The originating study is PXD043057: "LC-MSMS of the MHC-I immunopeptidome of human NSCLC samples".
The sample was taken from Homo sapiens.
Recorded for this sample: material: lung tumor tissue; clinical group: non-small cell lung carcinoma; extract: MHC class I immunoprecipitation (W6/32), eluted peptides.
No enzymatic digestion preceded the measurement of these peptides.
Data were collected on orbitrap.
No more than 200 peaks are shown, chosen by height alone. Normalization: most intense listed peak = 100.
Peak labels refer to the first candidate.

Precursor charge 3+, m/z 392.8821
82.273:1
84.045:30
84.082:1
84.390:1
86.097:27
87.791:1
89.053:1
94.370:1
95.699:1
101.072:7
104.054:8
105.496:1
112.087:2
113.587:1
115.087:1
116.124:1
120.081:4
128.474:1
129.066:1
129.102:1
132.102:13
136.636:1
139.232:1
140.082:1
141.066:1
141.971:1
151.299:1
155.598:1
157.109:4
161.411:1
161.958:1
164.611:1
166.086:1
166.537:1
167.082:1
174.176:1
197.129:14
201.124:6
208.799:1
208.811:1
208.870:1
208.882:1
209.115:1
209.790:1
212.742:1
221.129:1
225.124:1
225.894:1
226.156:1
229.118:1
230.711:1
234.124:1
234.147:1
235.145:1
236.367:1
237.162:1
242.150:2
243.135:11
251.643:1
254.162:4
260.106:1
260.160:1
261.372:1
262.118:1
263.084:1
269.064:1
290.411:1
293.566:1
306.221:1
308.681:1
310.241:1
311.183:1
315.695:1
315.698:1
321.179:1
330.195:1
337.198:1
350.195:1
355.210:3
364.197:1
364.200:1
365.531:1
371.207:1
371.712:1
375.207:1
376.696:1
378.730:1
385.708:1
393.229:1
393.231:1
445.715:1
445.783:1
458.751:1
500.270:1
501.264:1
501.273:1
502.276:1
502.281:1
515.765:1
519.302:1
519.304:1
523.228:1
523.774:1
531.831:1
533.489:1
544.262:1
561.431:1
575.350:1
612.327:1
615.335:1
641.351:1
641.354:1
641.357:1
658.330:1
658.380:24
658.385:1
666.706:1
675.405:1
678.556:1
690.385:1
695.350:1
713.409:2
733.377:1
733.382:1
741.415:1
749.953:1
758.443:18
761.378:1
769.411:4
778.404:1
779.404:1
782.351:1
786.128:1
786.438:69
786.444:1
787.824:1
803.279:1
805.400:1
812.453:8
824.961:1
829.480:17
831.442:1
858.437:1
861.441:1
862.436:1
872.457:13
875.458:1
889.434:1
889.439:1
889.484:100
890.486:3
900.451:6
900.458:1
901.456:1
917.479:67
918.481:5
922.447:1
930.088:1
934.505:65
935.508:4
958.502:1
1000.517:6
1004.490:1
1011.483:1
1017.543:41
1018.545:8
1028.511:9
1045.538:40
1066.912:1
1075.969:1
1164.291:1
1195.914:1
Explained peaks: a7+ = 889.484, b6+ = 786.438, b7+ = 917.479, a8+ = 1017.543, b8+ = 1045.538, immonium Q-NH3 = 84.045, immonium L/I = 86.097, b5+ = 658.380, a6+ = 758.443, y1+ = 132.102, y2-NH3+ = 243.135, b8-NH3+ = 1028.511, a8+ iso1 = 1018.545, immonium M = 104.054, immonium Q = 101.072, b7-NH3+ = 900.451, b7+ iso1 = 918.481, immonium F = 120.081, b2+ = 254.162, b6-NH3+ = 769.411, b3+ = 355.210, a7+ iso1 = 890.486, y2-H2O+ = 242.150, immonium R-NH3 = 112.087, internal-PTFRQM = 761.378, internal-QM = 260.106, y6-NH3+ = 805.400, b4+ = 502.281, y2+ = 260.160, b5-NH3+ = 641.354, b3-H2O+ = 337.198, b5-NH3++ = 321.179, y5-NH3+ = 658.330, internal-PTFR = 502.276, b7-NH3+ iso1 = 901.456, b4++ = 251.643
Putative IDs: {"RPTFRQMQL": "near certain, 99%"}
Modifications: none
Chemical formula: C51H85N17O13S
Mass error: +1.0 ppm
Explained intensity: 75%
Bonds covered: 7 of 8
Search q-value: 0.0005
Observed mass: 1175.624 Da